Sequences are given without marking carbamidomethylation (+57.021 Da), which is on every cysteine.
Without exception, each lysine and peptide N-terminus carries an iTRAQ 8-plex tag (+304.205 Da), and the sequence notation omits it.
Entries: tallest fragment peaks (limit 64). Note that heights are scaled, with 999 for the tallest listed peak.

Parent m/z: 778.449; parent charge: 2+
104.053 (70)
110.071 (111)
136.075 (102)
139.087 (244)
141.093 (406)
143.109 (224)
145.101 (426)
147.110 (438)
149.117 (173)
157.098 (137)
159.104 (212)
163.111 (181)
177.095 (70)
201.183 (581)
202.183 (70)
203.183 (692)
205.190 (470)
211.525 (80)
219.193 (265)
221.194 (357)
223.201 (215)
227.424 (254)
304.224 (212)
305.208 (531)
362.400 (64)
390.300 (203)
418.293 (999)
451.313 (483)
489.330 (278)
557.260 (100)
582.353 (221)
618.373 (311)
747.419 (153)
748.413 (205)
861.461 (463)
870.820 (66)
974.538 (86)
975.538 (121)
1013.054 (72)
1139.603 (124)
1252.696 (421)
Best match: IAEENIMK
Confidence: 99%
Competing matches: none close
Modifications: only the fixed ones | Elemental formula: C54[13C]14H118N16[15N]2O20S | Theoretical neutral mass: 1554.8901 Da | Matched intensity: 35% | Bonds covered: 7 of 7 | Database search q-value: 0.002 | Source protein: Family with sequence similarity 50 member A (FAM50A, A0A452DP28) | Protein positions: 35-42 | Measured neutral mass: 1554.883 Da | Stretches of unproven order: none
Fragment assignments: 418.29 (b1+) | 305.21 (whole tag) | 451.31 (y1+) | 861.46 (b5+) | 618.37 (b3+) | 489.33 (b2+) | 582.35 (y2+) | 390.30 (a1+) | 747.42 (b4+) | 974.54 (b6+) | 104.05 (imm M)

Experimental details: The sample is from Capra hircus. Sample conditions: strain: Anhui white goat; material: ovary; itraq mix: prepubertal and pubertal ovaries. Protein cleavage by trypsin. Data were collected on Q Exactive HF.